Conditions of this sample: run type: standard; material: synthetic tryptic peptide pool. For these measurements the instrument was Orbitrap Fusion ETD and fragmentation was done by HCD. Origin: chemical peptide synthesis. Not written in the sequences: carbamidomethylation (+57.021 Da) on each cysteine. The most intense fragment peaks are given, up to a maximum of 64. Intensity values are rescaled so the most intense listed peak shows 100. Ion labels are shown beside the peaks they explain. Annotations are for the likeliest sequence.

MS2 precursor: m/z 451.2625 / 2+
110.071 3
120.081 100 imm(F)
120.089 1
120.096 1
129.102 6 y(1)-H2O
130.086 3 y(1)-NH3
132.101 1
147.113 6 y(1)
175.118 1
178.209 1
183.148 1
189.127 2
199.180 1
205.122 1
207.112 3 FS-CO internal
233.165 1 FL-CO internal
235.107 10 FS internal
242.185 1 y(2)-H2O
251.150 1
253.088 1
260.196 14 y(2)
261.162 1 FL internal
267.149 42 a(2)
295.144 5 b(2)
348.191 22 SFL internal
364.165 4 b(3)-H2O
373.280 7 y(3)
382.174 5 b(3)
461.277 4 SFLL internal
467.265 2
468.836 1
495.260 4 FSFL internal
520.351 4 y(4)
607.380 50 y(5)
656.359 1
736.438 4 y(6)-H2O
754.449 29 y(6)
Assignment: FFSFLLK (0.99)
PTMs: none; Formula: C48H68N8O9; Matched intensity: 94%; Bond coverage: 6 of 6; Measured neutral mass: 900.510 Da; Cleavage: one end was not made by the enzyme